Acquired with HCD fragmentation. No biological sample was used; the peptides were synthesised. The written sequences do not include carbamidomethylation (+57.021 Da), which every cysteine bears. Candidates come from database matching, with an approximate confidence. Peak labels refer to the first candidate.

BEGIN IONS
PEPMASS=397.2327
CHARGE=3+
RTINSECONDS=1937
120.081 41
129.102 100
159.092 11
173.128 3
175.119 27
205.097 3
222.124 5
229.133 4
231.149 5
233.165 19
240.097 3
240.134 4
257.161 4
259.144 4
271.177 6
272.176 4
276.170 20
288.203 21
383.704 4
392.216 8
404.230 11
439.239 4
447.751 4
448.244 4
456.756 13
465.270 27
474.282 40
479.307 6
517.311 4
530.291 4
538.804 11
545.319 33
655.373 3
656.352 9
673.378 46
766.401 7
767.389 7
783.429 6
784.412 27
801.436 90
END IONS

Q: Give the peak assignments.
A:
- 801.436: y6+
- 673.378: y5+
- 120.081: F immonium
- 474.282: y3+
- 545.319: y4+
- 784.412: y6-NH3+
- 175.119: y1+
- 465.270: y7++
- 288.203: y2+
- 276.170: int. FK
- 233.165: a2+
- 456.756: y7-NH3++
- 159.092: W immonium
- 538.804: y8++
- 404.230: int. FKQ
- 656.352: y5-NH3+
- 271.177: y2-NH3+
- 229.133: y3-NH3++
- 257.161: int. KQ
- 517.311: b4+
- 530.291: y8-NH3++

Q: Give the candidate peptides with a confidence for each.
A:
- LFKQQAWLR | secure

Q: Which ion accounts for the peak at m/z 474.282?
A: The peak at m/z 474.282 belongs to y3+, i.e. the last 3 residues (WLR), charge 1+.